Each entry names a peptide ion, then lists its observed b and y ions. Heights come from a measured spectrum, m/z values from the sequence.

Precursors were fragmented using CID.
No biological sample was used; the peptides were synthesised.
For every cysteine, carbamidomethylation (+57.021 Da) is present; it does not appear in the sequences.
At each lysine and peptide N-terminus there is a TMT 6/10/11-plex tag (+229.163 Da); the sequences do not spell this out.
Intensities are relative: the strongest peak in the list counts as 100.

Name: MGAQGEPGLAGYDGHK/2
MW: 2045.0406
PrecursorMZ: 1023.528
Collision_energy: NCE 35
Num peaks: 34
361.211 6 b1
376.276 16 y1
418.232 6 b2
489.269 10 b3
513.335 4 y2
570.356 67 y3
617.328 18 b4
622.335 4 y10^2
674.349 16 b5
685.383 7 y4
686.857 2 y11^2
715.367 1 y12^2
803.392 100 b6
835.893 3 b15^2
843.426 3 y15^2
848.446 5 y5
900.445 3 b7
905.468 22 y6
957.466 8 b8
976.505 19 y7
1070.550 17 b9
1089.589 6 y8
1141.587 17 b10
1146.610 5 y9
1198.609 5 b11
1243.663 96 y10
1361.672 5 b12
1372.706 3 y11
1429.727 14 y12
1476.699 58 b13
1533.720 4 b14
1628.823 2 y14
1670.779 8 b15
1685.844 6 y15

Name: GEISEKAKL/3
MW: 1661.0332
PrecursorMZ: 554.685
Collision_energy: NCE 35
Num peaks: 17
287.192 4 b1
416.234 42 b2
459.331 84 y4^2
489.360 21 y2
523.852 16 y5^2
529.318 19 b3
560.397 18 y3
567.368 23 y6^2
587.348 20 b7^2
616.350 12 b4
623.910 80 y7^2
688.432 44 y8^2
745.393 100 b5
917.655 2 y4
1102.651 2 b6
1133.729 2 y6
1173.688 1 b7

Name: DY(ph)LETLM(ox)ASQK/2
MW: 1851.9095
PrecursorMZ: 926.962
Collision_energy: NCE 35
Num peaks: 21
345.197 30 b1
376.276 55 y1
504.334 28 y2
588.227 21 b2
591.366 61 y3
633.352 1 y9^2
662.403 77 y4
701.311 36 b3
754.867 3 y10^2
809.439 62 y5
830.353 100 b4
931.401 7 b5
1023.571 56 y7
1044.485 44 b6
1152.613 26 y8
1191.521 41 b7
1262.558 29 b8
1265.697 13 y9
1349.590 3 b9
1477.648 12 b10
1508.727 16 y10

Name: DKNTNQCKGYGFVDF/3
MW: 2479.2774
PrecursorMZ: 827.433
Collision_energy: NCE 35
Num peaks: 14
345.197 33 b1
516.298 50 b5^2
580.327 50 b6^2
660.343 33 b7^2
725.355 100 y10^2
838.971 17 b8^2
867.482 50 b9^2
949.014 83 b10^2
977.525 67 b11^2
1031.589 17 b5
1051.059 83 b12^2
1068.551 83 y14^2
1100.593 33 b13^2
1161.614 100 y8

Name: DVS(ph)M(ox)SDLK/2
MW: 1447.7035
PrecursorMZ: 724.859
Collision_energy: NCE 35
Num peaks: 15
345.197 19 b1
346.213 2 y4^2
376.276 27 y1
444.266 11 b2
489.360 100 y2
604.387 9 y3
611.264 8 b3
691.419 18 y4
758.299 2 b4
838.454 23 y5
845.331 4 b5
960.358 38 b6
1005.453 8 y6
1073.442 13 b7
1104.521 6 y7

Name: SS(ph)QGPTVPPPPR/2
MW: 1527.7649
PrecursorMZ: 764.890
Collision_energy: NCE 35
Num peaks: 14
272.172 1 y2
317.202 2 b1
369.224 3 y3
466.277 6 y4
484.201 3 b2
563.330 100 y5
612.259 1 b3
662.398 9 y6
669.281 8 b4
860.499 8 y8
917.520 10 y9
966.450 13 b7
1045.579 10 y10
1257.608 1 b10

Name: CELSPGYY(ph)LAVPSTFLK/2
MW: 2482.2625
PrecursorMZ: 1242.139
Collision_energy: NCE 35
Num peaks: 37
376.276 8 y1
390.201 2 b1
489.360 3 y2
519.243 11 b2
546.337 1 y8^2
602.879 2 y9^2
632.328 14 b3
636.428 4 y3
719.360 26 b4
724.394 2 y10^2
737.476 3 y4
805.925 3 y11^2
816.412 9 b5
824.508 2 y5
834.436 5 y12^2
873.434 5 b6
882.962 2 y13^2
921.561 100 y6
926.478 3 y14^2
983.020 4 y15^2
1020.629 13 y7
1036.497 8 b7
1047.542 5 y16^2
1091.666 14 y8
1204.750 13 y9
1279.527 5 b8
1392.611 7 b9
1447.780 3 y10
1463.648 12 b10
1562.716 47 b11
1610.843 3 y11
1659.769 2 b12
1667.865 12 y12
1746.801 1 b13
1764.917 21 y13
1851.949 2 y14
1965.034 3 y15

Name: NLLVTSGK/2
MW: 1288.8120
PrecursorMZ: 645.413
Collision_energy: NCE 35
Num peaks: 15
344.213 43 b1
360.726 3 y5^2
376.276 29 y1
433.297 25 y2
457.297 61 b2
520.329 38 y3
570.381 100 b3
621.377 99 y4
669.450 68 b4
720.445 89 y5
770.497 23 b5
833.529 67 y6
857.529 12 b6
914.551 17 b7
946.613 35 y7

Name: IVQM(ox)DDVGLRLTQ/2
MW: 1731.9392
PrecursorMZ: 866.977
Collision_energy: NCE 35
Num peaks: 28
343.254 17 b1
344.211 2 y6^2
361.208 1 y3
442.323 15 b2
508.772 2 y9^2
517.309 4 y4
570.381 11 b3
630.393 4 y5
646.319 1 y11^2
686.876 10 b10^2
687.415 15 y6
695.853 3 y12^2
717.417 5 b4
743.418 5 b11^2
786.483 100 y7
793.942 48 b12^2
832.444 25 b5
901.510 50 y8
947.471 47 b6
1016.537 9 y9
1046.539 8 b7
1103.560 3 b8
1163.573 4 y10
1216.645 5 b9
1291.631 7 y11
1372.746 2 b10
1390.699 13 y12
1586.877 1 b12

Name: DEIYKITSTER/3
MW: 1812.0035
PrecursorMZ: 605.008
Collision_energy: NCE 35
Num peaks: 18
175.119 5 y1
345.197 9 b1
474.240 14 b2
492.241 3 y4
532.319 5 y7^2
554.326 44 b5^2
587.324 7 b3
593.289 10 y5
610.868 10 b6^2
613.851 4 y8^2
661.392 22 b7^2
670.393 24 y9^2
704.908 7 b8^2
706.373 6 y6
734.914 37 y10^2
750.387 5 b4
755.432 16 b9^2
819.953 100 b10^2